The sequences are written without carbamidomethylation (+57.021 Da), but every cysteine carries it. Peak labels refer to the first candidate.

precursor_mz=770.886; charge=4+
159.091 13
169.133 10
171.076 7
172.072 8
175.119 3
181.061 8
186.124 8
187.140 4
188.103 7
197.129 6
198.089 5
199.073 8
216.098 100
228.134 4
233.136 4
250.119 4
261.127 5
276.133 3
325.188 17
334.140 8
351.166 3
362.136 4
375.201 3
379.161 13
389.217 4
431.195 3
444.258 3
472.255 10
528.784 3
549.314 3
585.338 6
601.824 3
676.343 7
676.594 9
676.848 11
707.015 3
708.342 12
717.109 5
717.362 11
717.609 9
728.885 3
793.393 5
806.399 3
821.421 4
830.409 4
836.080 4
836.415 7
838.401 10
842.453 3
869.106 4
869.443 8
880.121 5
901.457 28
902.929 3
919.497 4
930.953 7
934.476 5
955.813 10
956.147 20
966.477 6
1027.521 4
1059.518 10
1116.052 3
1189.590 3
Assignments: 216.098 b2, 901.457 y23+++, 956.147 y24+++ M+1, 325.188 int. PVQ, 379.161 b3, 159.091 immonium W, 708.342 y12++, 717.362 y24++++ M+1, 676.848 y23++++ M+2, 472.255 int. PVQF, 955.813 y24+++, 838.401 y14++, 1059.518 y18++, 169.133 int. PV-CO, 676.594 y23++++ M+1, 717.609 y24++++ M+2, 199.073 b2-NH3, 186.124 int. GK, 869.443 y22+++ M+1, 676.343 y23++++, 836.415 y21+++ M+1, 188.103 a2, 930.953 y16++, 966.477 y17++, 197.129 int. PV, 585.338 int. PVQFI, 934.476 y17-CH4SO++, 793.393 y20+++, 717.109 y24++++, 198.089 b2-H2O, 869.106 y22+++, 836.080 y21+++, 919.497 y8, 228.134 int. VQ, 1027.521 y18-CH4SO++, 389.217 int. QFI, 362.136 b3-NH3, 1116.052 y19++, 351.166 a3, 1189.590 y20++, 375.201 int. VQF, 549.314 y4, 276.133 int. QF, 528.784 y9++, 175.119 y1, 806.399 y14-CH4SO++
Match: TNYPVQFIWAGKPYPM(+15.99)DHGAIEIFNR
Certainty: 98%
PTMs: oxidation on M16; Elemental formula: C144H206N36O38S; Explained intensity: 84%; Backbone bonds with an ion: 15 of 25; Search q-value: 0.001; Species: Akkermansia muciniphila

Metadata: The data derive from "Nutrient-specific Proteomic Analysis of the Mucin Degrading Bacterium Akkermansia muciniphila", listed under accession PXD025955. The origin of the sample is Akkermansia muciniphila ATCC BAA-835. enzyme=trypsin.